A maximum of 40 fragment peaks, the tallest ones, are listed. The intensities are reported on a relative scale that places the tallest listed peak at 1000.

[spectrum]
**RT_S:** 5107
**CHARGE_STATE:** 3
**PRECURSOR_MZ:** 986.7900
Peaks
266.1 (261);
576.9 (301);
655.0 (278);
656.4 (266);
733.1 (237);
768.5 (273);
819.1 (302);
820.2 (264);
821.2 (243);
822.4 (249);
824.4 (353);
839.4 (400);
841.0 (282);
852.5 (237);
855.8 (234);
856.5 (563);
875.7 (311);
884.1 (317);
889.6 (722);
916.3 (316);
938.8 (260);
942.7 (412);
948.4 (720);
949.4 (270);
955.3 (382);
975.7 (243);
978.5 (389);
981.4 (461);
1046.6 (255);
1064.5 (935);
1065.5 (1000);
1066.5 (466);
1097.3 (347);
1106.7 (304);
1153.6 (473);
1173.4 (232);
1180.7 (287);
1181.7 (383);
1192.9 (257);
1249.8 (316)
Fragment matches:
y11 1064.5
b18++ 948.4
y9 839.4
b17++ 884.1
y13 1249.8
b11 1180.7
y7 655.0
y8 768.5
y2 266.1
y11-H2O 1046.6
b16++ 855.8
Suggested sequence: VMSNLVEHNGVLESEAGQPQALGSSGTC(cam)S (0.90)
Molecular formula: C120H196N36O47S2
Precursor error: -0.4 ppm
Bond coverage: 8 of 28
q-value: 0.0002
Species: Homo sapiens
Measured neutral mass: 2957.348 Da
Order not fixed by the main ion series: V1-V11, L12-A16, P19-Q20, G23-T27, C28-S29

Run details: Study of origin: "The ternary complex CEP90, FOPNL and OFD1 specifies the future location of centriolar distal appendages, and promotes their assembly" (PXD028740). In terms of species, the sample is from Homo sapiens. Recorded for this sample: strain: HEK293 Flp-In T-REx; material: centrosome-nucleus complexes; extract: streptavidin pull-down (BioID). The peptides result from digestion with trypsin. Fragmentation by CID; spectra measured on Orbitrap Fusion. Fragment tolerance: 0.5 m/z.